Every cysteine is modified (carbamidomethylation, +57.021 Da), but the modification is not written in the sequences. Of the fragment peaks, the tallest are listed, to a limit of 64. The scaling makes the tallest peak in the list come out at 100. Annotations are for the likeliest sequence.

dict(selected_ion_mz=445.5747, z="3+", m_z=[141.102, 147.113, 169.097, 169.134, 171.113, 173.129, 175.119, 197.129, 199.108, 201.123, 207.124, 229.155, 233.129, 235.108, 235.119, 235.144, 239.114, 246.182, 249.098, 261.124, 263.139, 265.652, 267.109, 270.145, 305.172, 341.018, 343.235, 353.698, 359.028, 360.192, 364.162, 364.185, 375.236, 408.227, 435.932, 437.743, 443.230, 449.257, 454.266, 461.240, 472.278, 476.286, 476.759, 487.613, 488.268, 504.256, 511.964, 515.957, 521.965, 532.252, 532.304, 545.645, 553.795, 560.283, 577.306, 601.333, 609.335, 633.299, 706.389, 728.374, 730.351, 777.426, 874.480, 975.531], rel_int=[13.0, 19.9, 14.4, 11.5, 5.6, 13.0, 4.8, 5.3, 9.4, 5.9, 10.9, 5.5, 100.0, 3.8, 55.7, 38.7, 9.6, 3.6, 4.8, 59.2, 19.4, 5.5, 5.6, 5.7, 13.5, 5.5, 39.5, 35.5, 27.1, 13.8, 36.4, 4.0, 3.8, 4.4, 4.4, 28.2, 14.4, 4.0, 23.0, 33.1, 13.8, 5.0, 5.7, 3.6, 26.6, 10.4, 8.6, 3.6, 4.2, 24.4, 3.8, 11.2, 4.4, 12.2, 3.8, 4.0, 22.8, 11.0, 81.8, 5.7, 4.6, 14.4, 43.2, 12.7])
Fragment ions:
mz,ion
147.113,y1
246.182,y2
343.235,y3
472.278,y4
609.335,y5
305.172,y5++
706.389,y6
353.698,y6++
777.426,y7
874.480,y8
437.743,y8++
975.531,y9
488.268,y9++
261.124,b2
360.192,b3
461.240,b4
229.155,y2-NH3
454.266,y4-H2O
443.230,b4-H2O
233.129,a2
141.102,int PA-CO
169.097,int PA
169.134,int PV-CO
171.113,int TP-CO
173.129,int VT-CO
197.129,int PV
199.108,int TP
201.123,int VT
207.124,int PH-CO
235.119,int PH
235.144,int YV-CO
239.114,int HE-CO
249.098,int HE-H2O
263.139,int YV
267.109,int HE
270.145,int TPA
364.162,int PHE
364.185,int YVT
532.252,int PAPHE
560.283,int PHEPV
Sequence: PYVTPAPHEPVK 99%
Elemental formula: C63H95N15O17 | Monoisotopic mass: 1333.7030 Da | Mass error: -0.6 ppm | From protein: E3 ubiquitin-protein ligase MGRN1 (Mgrn1, Q9D074) | Taxon: Mus musculus | Observed mass: 1333.702 Da

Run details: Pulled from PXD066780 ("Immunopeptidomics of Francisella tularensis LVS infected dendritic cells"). Protease: none. Spectra were acquired on Q Exactive.